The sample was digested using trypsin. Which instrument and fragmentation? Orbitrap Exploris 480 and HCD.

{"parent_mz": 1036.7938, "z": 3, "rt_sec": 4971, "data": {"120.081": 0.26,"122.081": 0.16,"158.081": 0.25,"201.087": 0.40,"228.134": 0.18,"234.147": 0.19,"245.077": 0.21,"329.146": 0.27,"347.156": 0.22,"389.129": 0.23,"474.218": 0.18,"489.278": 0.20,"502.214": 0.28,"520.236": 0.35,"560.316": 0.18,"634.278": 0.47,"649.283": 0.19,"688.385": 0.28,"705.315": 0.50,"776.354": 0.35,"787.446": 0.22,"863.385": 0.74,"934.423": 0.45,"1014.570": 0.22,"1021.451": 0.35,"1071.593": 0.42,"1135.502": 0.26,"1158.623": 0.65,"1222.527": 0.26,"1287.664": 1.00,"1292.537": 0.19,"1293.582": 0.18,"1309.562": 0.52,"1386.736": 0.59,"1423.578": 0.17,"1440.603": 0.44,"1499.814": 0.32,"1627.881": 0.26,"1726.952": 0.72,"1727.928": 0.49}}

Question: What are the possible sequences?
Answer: GSDELFSTCVTNGPFIMSSNSASAANGNDSK - 99%

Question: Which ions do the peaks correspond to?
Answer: y2 at 234.147; y5 at 520.236; y6 at 634.278; y7 at 705.315; y8 at 776.354; y9 at 863.385; y10 at 934.423; y11 at 1021.451; y12 at 1135.502; y13 at 1222.527; y14 at 1309.562; y15 at 1440.603; b4 at 389.129; b5 at 502.214; b6 at 649.283; y14-NH3 at 1292.537; y15-NH3 at 1423.578; a5 at 474.218; int. DE at 245.077; Imm-F at 120.081

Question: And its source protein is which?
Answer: Polypyrimidine tract-binding protein 1 (PTBP1, P26599), residues 15 to 45.